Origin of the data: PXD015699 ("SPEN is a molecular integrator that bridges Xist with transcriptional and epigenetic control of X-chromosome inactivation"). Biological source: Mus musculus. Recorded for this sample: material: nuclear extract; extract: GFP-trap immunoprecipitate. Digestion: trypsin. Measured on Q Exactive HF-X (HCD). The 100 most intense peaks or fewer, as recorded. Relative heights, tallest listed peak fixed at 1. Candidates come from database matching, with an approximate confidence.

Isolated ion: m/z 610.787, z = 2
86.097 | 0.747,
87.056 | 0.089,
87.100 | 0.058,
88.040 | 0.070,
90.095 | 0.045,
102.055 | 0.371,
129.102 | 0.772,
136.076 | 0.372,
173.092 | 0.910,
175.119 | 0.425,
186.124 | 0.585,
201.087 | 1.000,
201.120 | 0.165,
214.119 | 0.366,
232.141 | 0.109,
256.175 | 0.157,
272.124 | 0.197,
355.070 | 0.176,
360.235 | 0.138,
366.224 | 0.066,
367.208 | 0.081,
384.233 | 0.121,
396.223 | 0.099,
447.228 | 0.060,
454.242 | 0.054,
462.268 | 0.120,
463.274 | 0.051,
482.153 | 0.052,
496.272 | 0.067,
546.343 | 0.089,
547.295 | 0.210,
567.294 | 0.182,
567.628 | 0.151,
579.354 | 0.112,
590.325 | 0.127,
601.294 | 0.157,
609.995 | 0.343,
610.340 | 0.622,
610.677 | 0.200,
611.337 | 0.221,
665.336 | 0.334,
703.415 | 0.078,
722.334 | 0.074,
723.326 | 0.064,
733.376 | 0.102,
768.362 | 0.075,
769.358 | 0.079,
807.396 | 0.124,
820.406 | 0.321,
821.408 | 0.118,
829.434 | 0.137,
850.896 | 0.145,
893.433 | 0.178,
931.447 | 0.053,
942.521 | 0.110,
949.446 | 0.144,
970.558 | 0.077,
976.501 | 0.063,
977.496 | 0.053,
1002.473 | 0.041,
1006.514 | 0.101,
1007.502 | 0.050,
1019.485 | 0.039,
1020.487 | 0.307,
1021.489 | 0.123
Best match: AEAESWYQTK[Label:13C(6)15N(2)] (almost certain)
Mods: a heavy SILAC label on K10
Formula: C48[13C]6H77N11[15N]2O19
Monoisotopic mass: 1219.5601 Da
Measured neutral mass: 1219.559 Da
Order not fixed by the main ion series: A1-E2, T9-K10
Fragment assignments: 102.06 is imm. E, 136.08 is imm. Y, 173.09 is a2, 201.09 is b2, 256.18 is y2, 272.12 is b3, 366.22 is y3-H2O, 367.21 is y3-NH3, 384.23 is y3, 547.30 is y4, 733.38 is y5, 820.41 is y6, 821.41 is y6+i, 931.45 is y7-H2O, 949.45 is y7, 1002.47 is y8-H2O, 1020.49 is y8, 1021.49 is y8+i